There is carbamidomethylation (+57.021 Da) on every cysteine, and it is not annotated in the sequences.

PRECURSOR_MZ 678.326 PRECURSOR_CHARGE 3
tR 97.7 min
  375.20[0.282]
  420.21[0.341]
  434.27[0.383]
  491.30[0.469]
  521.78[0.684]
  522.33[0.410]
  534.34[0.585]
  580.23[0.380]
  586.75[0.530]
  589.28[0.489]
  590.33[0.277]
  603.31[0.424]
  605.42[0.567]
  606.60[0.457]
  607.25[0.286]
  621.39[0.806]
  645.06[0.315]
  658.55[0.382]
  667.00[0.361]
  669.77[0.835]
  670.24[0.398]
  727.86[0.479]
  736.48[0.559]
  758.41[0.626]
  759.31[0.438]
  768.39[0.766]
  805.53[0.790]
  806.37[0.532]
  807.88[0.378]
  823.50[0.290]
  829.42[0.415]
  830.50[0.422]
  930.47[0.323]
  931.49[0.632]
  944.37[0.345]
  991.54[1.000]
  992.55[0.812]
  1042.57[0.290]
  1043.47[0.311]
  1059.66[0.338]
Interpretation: GCSDPQLANVWSLNGSLSK (firm, 99%)
Chemical formula: C86H137N25O30S | Calculated mass: 2031.9684 Da | Matched intensity: 38% | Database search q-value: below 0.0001 | Protein: Uncharacterized protein (AB1Y20_000745, A0AB34K9J8)
Fragment matches: b4+ 420.21, y4+ 434.27, y5+ 491.30, b10++ 521.78, y11++ 603.31, y6+ 605.42, b12++ 658.55, b7+ 758.41, y8+ 805.53, y8+ isotope 806.37, y15++ 807.88, b8+ 829.42, y9+ 991.54, b10+ 1042.57

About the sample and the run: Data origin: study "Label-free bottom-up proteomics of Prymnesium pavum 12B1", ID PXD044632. Sample organism: Prymnesium parvum. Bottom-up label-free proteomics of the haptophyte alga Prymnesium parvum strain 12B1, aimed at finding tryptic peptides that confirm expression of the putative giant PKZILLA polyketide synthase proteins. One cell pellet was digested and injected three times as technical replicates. Sample details: strain: 12B1; material: lyophilized cell pellet; extract: tryptic peptides (urea/SDS lysate). Peptides were produced with trypsin as the protease. Instrument used: Orbitrap Fusion. Fragmentation used: CID. The fragment scans are low resolution (about ±0.5 m/z).